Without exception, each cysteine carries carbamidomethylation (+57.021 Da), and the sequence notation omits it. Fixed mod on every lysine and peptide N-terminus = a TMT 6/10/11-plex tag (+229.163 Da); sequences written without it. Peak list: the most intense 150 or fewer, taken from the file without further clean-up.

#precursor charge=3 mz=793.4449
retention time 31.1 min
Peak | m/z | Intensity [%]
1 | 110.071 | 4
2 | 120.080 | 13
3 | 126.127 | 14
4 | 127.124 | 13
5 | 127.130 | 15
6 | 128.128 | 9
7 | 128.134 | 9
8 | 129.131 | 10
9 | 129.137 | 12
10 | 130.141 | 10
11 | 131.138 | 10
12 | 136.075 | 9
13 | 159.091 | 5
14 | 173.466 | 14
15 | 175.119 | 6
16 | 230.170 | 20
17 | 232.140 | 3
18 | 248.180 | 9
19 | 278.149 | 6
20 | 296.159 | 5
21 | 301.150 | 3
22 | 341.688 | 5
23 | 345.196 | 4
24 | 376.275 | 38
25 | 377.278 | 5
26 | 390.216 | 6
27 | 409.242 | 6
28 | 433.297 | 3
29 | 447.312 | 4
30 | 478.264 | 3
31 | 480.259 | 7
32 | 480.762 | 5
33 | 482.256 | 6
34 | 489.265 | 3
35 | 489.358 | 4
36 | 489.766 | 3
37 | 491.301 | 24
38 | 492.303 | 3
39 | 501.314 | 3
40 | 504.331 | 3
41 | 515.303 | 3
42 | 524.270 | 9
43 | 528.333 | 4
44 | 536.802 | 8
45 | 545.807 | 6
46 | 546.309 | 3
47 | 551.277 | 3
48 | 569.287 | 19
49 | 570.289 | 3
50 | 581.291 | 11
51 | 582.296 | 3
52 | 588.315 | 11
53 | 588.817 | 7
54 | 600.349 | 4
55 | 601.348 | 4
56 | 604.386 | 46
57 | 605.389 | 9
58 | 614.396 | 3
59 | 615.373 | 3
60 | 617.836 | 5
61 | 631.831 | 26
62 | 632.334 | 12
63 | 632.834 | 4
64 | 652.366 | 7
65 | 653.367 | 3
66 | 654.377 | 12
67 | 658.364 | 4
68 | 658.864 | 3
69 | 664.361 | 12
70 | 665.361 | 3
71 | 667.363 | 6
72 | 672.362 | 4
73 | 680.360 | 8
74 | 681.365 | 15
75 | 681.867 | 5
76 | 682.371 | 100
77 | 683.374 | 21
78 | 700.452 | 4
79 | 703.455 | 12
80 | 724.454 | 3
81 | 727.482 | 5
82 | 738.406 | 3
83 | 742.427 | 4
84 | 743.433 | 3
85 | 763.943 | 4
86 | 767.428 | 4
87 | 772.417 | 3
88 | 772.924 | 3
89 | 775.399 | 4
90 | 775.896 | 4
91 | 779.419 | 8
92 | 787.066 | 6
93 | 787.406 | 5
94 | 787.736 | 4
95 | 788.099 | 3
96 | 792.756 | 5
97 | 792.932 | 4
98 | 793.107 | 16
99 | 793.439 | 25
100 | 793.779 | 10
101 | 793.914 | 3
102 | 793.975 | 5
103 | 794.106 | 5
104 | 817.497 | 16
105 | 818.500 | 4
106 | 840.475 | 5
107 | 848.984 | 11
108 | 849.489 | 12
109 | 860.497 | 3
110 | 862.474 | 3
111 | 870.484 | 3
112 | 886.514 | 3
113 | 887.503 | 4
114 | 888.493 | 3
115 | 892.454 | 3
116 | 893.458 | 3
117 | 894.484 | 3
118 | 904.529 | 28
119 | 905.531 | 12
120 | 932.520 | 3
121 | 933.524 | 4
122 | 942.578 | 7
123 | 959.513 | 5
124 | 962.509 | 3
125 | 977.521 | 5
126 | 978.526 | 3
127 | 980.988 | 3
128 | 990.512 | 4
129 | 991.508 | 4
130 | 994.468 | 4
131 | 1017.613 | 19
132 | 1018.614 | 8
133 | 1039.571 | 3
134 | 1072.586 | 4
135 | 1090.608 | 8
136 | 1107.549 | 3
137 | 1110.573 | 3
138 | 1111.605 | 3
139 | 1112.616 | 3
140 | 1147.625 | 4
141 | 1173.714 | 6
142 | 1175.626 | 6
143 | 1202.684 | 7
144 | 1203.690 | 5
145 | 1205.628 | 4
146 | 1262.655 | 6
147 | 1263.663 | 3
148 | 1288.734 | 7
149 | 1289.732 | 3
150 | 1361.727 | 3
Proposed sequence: DHSLPPTLN[Deamidated]GVLSNVIDK
Chance of being right: 0.99
PTMs: deamidation on N9
Molecular formula: C100[13C]8H178N24[15N]2O33
Precursor error: -5.5 ppm
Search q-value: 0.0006
Protein match: Carboxypeptidase (CTHT_0061740, G0SFE3)
Protein positions: 405-422
Neutral mass: 2377.313 Da
Order taken from the database: P6-T7
Identified fragments: 110.071 imm(H), 126.127 reporter ion, 127.124 reporter ion, 127.130 reporter ion, 128.128 reporter ion, 128.134 reporter ion, 129.131 reporter ion, 129.137 reporter ion, 130.141 reporter ion, 131.138 reporter ion, 230.170 whole tag, 278.149 int(PPT-H2O), 296.159 int(PPT), 301.150 int(SNV), 341.688 b4 2+, 345.196 b1, 376.275 y1, 377.278 y1 isotope, 390.216 b5 2+, 409.242 int(LPPT), 480.259 b7-H2O 2+, 480.762 b7-H2O 2+ isotope, 482.256 b2, 489.265 b7 2+, 489.766 b7 2+ isotope, 491.301 y2, 492.303 y2 isotope, 524.270 int(PPTLN[Deamidated]), 536.802 b8-H2O 2+, 545.807 b8 2+, 546.309 b8 2+ isotope, 551.277 b3-H2O, 569.287 b3, 570.289 b3 isotope, 581.291 int(PPTLN[Deamidated]G), 582.296 int(PPTLN[Deamidated]G) isotope, 604.386 y3, 605.389 y3 isotope, 631.831 b10 2+, 632.334 b10 2+ isotope, 632.834 b10 2+ 2nd isotope, 654.377 a4, 664.361 b4-H2O, 665.361 b4-H2O isotope, 672.362 b11-H2O 2+, 681.365 b11 2+, 681.867 b11 2+ isotope, 682.371 b4, 683.374 b4 isotope, 703.455 y4, 772.417 b13-H2O 2+, 772.924 b13-H2O 2+ isotope, 779.419 b5, 817.497 y5, 818.500 y5 isotope, 840.475 y14-NH3 2+, 848.984 y14 2+, 849.489 y14 2+ isotope, 886.514 y6-H2O, 887.503 y6-NH3, 904.529 y6, 905.531 y6 isotope, 959.513 b7-H2O, 977.521 b7, 978.526 b7 isotope, 1017.613 y7, 1018.614 y7 isotope, 1090.608 b8, 1205.628 b9, 1262.655 b10, 1263.663 b10 isotope, 1288.734 y10, 1289.732 y10 isotope, 1361.727 b11

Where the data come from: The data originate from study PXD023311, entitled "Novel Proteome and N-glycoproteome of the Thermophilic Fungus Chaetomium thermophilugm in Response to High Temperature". Sample source (organism): Thermochaetoides thermophila. Sample details: strain: CGMCC 3.17990; material: mycelium; medium: CCM medium; time: 3 days growth; temperature: 30, 50 and 55 °C mixed in one TMT set; fraction: 2. Proteins were digested with trypsin. Which instrument and fragmentation? Q Exactive Plus and HCD.